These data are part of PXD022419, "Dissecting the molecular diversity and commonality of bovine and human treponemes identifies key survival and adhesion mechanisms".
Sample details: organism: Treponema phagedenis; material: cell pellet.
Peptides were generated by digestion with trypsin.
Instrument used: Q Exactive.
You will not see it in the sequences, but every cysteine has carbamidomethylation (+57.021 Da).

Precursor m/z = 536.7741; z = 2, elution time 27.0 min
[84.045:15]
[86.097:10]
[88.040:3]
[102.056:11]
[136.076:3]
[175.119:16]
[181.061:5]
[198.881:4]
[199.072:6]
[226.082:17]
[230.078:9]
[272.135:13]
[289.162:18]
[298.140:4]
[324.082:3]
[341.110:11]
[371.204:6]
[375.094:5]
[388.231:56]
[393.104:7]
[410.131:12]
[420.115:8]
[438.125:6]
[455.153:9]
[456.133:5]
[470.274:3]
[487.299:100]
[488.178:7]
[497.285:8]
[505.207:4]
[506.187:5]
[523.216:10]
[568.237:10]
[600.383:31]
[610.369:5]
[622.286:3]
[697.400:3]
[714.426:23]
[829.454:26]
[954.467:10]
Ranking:
#1 ENDNIVVNR | 99%
Mods: none; Mass error: +2.6 ppm; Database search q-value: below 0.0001; Protein: Cytidylate kinase (rpsA, A0A0B7GP67); Protein positions: 404-412
Interpreted peaks:
[84.045:15] (immonium E-H2O)
[86.097:10] (immonium L/I)
[88.040:3] (immonium D)
[102.056:11] (a1+)
[136.076:3] (?)
[175.119:16] (y1+)
[181.061:5] (?)
[198.881:4] (?)
[199.072:6] (?)
[226.082:17] (b2-H2O+)
[230.078:9] (internal ND)
[272.135:13] (y2-NH3+)
[289.162:18] (y2+)
[298.140:4] (?)
[324.082:3] (?)
[341.110:11] (b3-H2O+)
[371.204:6] (y3-NH3+)
[375.094:5] (?)
[388.231:56] (y3+)
[393.104:7] (?)
[410.131:12] (?)
[420.115:8] (?)
[438.125:6] (?)
[455.153:9] (b4-H2O+)
[456.133:5] (b4-NH3+)
[470.274:3] (y4-NH3+)
[487.299:100] (y4+)
[488.178:7] (?)
[497.285:8] (?)
[505.207:4] (?)
[506.187:5] (?)
[523.216:10] (?)
[568.237:10] (b5-H2O+)
[600.383:31] (y5+)
[610.369:5] (?)
[622.286:3] (?)
[697.400:3] (y6-NH3+)
[714.426:23] (y6+)
[829.454:26] (y7+)
[954.467:10] (?)